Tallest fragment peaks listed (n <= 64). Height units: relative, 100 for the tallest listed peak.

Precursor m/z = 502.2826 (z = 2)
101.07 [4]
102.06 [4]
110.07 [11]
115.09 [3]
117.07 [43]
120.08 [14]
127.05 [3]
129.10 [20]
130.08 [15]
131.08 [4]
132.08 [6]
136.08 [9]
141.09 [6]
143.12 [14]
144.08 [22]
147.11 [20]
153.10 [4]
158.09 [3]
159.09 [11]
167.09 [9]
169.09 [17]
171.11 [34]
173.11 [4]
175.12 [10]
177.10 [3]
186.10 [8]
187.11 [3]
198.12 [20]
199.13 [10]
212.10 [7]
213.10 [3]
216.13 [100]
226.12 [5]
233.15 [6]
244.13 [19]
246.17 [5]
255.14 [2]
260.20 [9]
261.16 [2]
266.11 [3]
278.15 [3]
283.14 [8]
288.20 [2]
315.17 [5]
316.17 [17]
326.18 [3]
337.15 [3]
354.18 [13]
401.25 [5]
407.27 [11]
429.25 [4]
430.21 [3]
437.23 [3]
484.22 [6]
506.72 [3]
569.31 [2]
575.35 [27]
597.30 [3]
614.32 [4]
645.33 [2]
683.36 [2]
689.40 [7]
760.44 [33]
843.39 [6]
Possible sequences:
#1 (+57.02)-SVANPAFLK (moderate, 70%)
Observed mass: 1002.551 Da
Ion assignments: a1 (117.07), Imm-F (120.08), internal VA-CO (143.12), y1 (147.11), internal VA (171.11), internal NP (212.10), a2 (216.13), b2-H2O (226.12), b2 (244.13), y2 (260.20), internal FL (261.16), internal ANP (283.14), b3 (315.17), internal PAF (316.17), internal ANPA (354.18), y3 (407.27), internal PAFL (429.25), internal NPAF (430.21), y5 (575.35), b6 (597.30), y6 (689.40), y7 (760.44)

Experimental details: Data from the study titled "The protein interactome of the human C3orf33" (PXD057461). This sample is of Homo sapiens origin. Recorded for this sample: strain: U2OS; material: cells; genotype: stable expression of 3xFlag-tagged C3orf33; treatment: anti-Flag affinity purification; medium: DMEM high glucose with 10% FBS; extract: anti-Flag bead eluate (3xFlag peptide competition). Digestion protease: trypsin. Instrument | Q Exactive.